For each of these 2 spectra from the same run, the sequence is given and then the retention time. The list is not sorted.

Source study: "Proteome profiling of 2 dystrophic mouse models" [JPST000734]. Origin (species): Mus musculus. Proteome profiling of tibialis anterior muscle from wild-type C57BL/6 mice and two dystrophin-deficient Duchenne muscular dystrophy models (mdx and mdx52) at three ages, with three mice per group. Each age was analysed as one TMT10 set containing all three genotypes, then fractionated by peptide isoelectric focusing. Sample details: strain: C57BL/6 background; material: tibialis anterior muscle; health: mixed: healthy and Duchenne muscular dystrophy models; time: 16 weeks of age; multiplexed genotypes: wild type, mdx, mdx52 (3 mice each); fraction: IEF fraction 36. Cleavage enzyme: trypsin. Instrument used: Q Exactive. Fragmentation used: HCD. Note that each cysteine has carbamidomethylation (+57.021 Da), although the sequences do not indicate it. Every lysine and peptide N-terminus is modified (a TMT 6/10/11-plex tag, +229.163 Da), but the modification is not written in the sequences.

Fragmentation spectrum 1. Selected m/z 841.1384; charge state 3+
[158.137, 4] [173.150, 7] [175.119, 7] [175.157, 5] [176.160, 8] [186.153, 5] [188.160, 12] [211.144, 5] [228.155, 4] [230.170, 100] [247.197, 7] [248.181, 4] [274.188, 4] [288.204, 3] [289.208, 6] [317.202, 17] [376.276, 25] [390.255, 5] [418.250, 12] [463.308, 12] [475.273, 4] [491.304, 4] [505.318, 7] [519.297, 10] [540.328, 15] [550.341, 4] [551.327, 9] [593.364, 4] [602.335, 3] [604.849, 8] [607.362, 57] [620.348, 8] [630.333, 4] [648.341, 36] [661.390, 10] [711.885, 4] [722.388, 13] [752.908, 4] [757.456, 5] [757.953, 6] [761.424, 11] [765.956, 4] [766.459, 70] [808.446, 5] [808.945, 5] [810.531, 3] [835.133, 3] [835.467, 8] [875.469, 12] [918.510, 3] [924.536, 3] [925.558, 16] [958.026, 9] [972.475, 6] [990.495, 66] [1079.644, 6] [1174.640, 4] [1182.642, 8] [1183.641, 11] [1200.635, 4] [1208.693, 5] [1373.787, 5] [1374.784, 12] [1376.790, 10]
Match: STTELNDPLIEKN[Deamidated]GSSK (99%)
Fragment annotation:
376.28,y1
463.31,y2
550.34,y3
607.36,y4
722.39,y5
1079.64,y6
540.33,y6 2+
1208.69,y7
604.85,y7 2+
661.39,y8 2+
766.46,y10 2+
317.20,b1
418.25,b2
519.30,b3
648.34,b4
761.42,b5
875.47,b6
990.50,b7
1200.64,b9
958.03,b13 2+
757.46,y10-H2O 2+
757.95,y10-NH3 2+
630.33,b4-H2O
972.48,b7-H2O
289.21,a1
390.26,a2
491.30,a3
620.35,a4
835.13,p-H2O 3+
835.47,p-NH3 3+
211.14,int PL
602.34,int EKN[Deamidated]
810.53,int PLIEK
925.56,int PLIEKN[Deamidated]
230.17,intact tag
RT: 41.7 min

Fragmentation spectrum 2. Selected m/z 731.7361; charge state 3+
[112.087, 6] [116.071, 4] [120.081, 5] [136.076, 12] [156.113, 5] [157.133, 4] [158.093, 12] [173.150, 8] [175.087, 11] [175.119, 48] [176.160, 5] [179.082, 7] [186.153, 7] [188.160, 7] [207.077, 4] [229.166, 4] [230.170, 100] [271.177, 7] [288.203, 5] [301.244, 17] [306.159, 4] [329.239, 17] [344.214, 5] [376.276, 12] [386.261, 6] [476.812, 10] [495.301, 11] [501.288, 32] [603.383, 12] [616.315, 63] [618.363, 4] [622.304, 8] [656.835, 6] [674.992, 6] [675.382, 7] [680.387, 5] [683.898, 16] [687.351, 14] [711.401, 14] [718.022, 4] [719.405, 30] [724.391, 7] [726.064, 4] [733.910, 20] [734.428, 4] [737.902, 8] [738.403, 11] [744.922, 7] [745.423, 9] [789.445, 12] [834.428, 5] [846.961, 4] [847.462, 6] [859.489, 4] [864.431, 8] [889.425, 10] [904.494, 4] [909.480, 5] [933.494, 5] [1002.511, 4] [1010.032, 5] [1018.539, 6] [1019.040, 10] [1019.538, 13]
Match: VGDDAW[Oxidation]IKDTTGTALR (90%)
Fragment annotation:
175.12,y1
288.20,y2
618.36,y6
719.41,y7
834.43,y8
789.45,y12 2+
846.96,y13 2+
329.24,b1
386.26,b2
501.29,b3
616.32,b4
687.35,b5
889.43,b6
1002.51,b7
680.39,b8 2+
737.90,b9 2+
158.09,y1-NH3
271.18,y2-NH3
744.92,y11-H2O 2+
301.24,a1
726.06,p-NH3 3+
112.09,immonium R-NH3
230.17,intact tag
738.40,b9 2+ iso1
745.42,y11-H2O 2+ iso1
847.46,y13 2+ iso1
RT: 42.2 min